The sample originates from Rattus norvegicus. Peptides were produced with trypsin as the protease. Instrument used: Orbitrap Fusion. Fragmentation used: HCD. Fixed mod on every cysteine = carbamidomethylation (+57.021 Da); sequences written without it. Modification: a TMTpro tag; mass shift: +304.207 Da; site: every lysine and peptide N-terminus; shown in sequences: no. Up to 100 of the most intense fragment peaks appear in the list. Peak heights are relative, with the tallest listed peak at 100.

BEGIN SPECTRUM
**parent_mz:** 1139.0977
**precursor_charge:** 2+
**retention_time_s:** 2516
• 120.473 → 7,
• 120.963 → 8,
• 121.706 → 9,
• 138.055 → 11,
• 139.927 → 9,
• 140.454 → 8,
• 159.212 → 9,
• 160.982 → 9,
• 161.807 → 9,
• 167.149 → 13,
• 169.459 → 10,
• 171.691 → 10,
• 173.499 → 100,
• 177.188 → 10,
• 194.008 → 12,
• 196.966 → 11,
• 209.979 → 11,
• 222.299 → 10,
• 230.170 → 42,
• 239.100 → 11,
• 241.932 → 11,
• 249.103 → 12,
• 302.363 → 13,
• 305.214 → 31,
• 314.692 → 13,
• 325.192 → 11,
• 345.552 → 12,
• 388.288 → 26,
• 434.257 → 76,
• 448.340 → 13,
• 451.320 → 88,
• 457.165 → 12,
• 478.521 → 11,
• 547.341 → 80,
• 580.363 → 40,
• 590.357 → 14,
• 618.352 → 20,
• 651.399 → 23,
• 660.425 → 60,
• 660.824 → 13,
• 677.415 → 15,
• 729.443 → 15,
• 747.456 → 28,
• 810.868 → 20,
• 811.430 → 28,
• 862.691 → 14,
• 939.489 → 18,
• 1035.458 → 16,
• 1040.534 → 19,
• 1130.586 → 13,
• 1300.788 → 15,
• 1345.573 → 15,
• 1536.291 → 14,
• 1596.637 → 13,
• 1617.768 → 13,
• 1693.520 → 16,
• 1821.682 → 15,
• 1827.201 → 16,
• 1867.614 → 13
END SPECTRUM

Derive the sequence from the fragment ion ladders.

Converting the precursor at m/z 1139.0977 (2+) to neutral mass gives 2276.181 Da.

y series from the C-terminal end, starting value H2O + H+ (19.018):
y1 451.320: +432.302 = K(+304.21)
y2 580.363: +129.043 = E
y3 651.399: +71.036 = A
y4 811.430: +160.031 = C(+57.02)
y5 939.489: +128.059 = Q
y6 1040.534: +101.045 = T
y ion 1617.768: +577.234 = a gap that this step does not resolve
Step from the final y ion to the whole peptide (MH+): 659.42 = a gap that this step does not resolve

Start at 1.007 (a proton) and follow the b series from the N-terminus:
b1 434.257: +433.250 = E with the terminal +304.21
b2 547.341: +113.084 = L/I
b3 660.425: +113.084 = L/I
b4 747.456: +87.031 = S

Across the two ladders, b 747.456 to the complement of y 1040.534: 490.21 = a gap that this step does not resolve

So far the sequence reads ELLS[490.21]TQCAEK, with masses in place of the unread parts. Any L could be I.

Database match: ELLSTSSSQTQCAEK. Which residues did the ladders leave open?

490.21 Da is TSSSQ, whose residues add up to 490.202.
Calculated mass 2276.182 Da; observed 2276.181 Da.

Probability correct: 99%
Marked peaks: y1 (451.32), b2 (547.34), b1 (434.26), b3 (660.43), y2 (580.36), whole tag (305.21), y4 (811.43), b4 (747.46), y3 (651.40), y6 (1040.53), y5 (939.49), b4-18 (729.44), y12 (1617.77), precursor-17^2 (1130.59)